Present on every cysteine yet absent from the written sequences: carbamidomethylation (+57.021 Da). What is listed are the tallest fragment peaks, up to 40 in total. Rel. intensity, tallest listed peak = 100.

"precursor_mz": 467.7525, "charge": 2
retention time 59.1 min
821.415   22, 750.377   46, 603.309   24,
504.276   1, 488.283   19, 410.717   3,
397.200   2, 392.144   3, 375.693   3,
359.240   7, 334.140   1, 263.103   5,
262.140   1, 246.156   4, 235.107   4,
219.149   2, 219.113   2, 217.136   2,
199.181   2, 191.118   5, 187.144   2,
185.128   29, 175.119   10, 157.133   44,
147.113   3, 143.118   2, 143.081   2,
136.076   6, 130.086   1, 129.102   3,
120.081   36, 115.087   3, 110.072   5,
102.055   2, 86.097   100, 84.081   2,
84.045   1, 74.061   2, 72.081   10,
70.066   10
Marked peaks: 84.045 -> imm(E-18); 86.097 -> imm(L/I); 102.055 -> imm(E); 120.081 -> imm(F); 157.133 -> a2; 175.119 -> y1; 185.128 -> b2; 191.118 -> int(AF-28); 219.113 -> int(AF); 235.107 -> int(FD-28); 246.156 -> y2; 263.103 -> int(FD); 334.140 -> int(AFD); 359.240 -> y3; 375.693 -> y6^2+; 392.144 -> int(FDE); 488.283 -> y4; 603.309 -> y5; 750.377 -> y6; 821.415 -> y7
Possible peptides:
  LAFDEIAR [99%]
Modified residues: none
Elemental formula: C42H67N11O13
Calculated mass: 933.4920 Da
Error: -1.6 ppm
Cleavages seen: 7 of 7
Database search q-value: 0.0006
Neutral mass: 933.490 Da
Residues whose order the peaks leave open: none

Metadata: The sample originates from Methylocystis hydrogenophila. The sample: strain: SC2; material: cells. For digestion, trypsin was used. Measured on Q Exactive.